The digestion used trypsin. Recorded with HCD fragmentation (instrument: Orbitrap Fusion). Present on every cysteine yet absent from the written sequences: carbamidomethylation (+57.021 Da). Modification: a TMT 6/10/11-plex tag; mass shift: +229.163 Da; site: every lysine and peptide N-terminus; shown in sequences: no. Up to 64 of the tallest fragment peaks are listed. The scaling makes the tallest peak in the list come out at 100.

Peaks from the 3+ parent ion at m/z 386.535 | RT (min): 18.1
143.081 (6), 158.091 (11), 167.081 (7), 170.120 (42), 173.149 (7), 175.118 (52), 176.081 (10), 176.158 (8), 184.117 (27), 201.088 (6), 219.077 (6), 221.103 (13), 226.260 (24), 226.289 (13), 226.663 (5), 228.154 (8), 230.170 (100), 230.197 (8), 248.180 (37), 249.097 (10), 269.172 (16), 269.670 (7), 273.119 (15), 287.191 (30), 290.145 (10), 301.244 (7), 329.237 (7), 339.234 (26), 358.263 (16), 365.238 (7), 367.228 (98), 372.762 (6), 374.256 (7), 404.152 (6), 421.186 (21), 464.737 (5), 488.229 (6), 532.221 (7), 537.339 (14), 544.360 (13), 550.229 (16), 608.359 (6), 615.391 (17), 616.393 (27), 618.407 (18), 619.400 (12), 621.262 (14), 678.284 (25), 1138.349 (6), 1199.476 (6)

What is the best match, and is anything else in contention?
HLGAEMDR - 99%

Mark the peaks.
230.170 = whole tag, 367.228 = b1, 175.118 = y1, 184.117 = b1 2+, 339.234 = a1, 678.284 = y6, 421.186 = y3, 550.229 = y4, 269.172 = b3 2+, 273.119 = y2-NH3, 621.262 = y5, 537.339 = b3, 158.091 = y1-NH3, 290.145 = y2, 532.221 = y4-H2O, 404.152 = y3-NH3, 201.088 = AE internal

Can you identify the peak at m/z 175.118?
The peak at m/z 175.118 is the ion y1, which here means the last residue (R), charge 1+.

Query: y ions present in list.
y1, y2, y3, y4, y5 and y6.

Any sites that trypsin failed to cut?
No missed sites.

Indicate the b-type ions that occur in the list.
b1 and b3.